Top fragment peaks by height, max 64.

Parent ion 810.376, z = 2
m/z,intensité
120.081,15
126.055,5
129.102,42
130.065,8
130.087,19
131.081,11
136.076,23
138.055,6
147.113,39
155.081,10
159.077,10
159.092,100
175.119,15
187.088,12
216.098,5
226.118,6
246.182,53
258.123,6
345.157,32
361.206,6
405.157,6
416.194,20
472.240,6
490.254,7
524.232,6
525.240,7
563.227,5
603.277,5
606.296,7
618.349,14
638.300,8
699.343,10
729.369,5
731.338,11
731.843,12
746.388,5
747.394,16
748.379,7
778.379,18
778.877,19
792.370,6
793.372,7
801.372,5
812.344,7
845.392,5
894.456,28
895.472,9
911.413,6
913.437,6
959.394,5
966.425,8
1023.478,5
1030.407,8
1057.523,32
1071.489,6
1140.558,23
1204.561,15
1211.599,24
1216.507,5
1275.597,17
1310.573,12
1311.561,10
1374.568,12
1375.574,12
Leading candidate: SAWAM(+15.99)YFEKEDVK (0.99)
Mods: oxidation on M5
Molecular formula: C74H106N16O23S
Theoretical neutral mass: 1618.7337 Da
Explained intensity: 78%
Organism: Homo sapiens
Matched peaks: 147.113 y1; 246.182 y2; 361.206 y3; 490.254 y4; 618.349 y5; 747.394 y6; 894.456 y7; 1057.523 y8; 1204.561 y9; 1275.597 y10; 638.300 y10++; 731.338 y11++; 159.077 b2; 345.157 b3; 416.194 b4; 563.227 b5; 1374.568 b11; 129.102 y1-H2O; 130.087 y1-NH3; 472.240 y4-H2O; 729.369 y6-H2O; 1140.558 y9-CH4SO; 1211.599 y10-CH4SO; 699.343 y11-CH4SO++; 1310.573 b11-CH4SO; 131.081 a2; 778.379 precursor-CH4SO++; 801.372 precursor-H2O++; 258.123 int(AW); 405.157 int(WAM(+15.99)); 120.081 F immonium; 136.076 Y immonium; 159.092 W immonium; 731.843 y11++ iso1; 778.877 precursor-CH4SO++ iso1; 1375.574 b11 iso1

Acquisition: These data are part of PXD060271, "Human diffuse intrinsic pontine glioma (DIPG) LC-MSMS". Species: Homo sapiens. enzyme=trypsin. Instrument = Q Exactive HF; fragmentation = HCD.